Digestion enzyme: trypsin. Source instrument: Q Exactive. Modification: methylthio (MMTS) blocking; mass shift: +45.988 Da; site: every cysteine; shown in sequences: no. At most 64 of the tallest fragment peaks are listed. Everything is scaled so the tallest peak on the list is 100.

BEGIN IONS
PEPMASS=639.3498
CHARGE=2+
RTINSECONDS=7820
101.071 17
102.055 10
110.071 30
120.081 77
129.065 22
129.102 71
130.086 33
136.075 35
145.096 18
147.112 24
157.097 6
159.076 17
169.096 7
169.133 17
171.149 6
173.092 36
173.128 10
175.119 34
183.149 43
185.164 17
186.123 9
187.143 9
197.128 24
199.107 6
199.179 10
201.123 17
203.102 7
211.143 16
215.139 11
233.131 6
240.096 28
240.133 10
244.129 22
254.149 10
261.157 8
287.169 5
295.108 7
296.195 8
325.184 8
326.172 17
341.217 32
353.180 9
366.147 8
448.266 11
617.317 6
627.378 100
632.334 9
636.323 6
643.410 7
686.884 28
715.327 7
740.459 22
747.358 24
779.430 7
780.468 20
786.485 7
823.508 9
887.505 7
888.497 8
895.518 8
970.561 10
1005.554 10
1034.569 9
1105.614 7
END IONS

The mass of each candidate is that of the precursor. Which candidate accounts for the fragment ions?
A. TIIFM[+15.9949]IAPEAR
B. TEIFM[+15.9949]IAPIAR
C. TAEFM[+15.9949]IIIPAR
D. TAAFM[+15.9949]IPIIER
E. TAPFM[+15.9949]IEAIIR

It's D: TAAFM[+15.9949]IPIIER.

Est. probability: 0.99
Fragment ions: 627.378: y5 | 120.081: imm F | 173.092: b2 | 175.119: y1 | 244.129: b3 | 740.459: y6 | 145.096: a2 | 102.055: imm E | 823.508: y7-CH4SO | 1034.569: y8 | 366.147: AFM[+15.9949] internal | 887.505: y7 | 1105.614: y9